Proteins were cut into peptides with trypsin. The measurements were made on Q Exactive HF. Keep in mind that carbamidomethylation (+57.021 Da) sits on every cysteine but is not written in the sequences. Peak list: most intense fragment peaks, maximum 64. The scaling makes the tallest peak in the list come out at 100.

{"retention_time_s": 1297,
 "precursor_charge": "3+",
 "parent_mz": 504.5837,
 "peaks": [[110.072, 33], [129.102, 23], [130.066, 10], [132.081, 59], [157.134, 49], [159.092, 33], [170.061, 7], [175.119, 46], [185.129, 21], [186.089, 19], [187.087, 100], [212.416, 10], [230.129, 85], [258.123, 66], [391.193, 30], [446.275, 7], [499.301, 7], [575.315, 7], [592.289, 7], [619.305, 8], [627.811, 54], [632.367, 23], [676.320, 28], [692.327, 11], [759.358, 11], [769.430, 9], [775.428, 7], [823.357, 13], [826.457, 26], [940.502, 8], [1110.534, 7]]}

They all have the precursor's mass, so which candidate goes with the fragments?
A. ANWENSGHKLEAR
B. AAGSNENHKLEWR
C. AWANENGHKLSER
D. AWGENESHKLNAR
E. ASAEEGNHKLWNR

C

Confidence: 0.99
Assignments:
175.119  y1
391.193  y3
632.367  y5
769.430  y6
826.457  y7
940.502  y8
592.289  y10^2
627.811  y11^2
258.123  b2
619.305  y11-NH3^2
230.129  a2
186.089  internal AN
110.072  immonium H
159.092  immonium W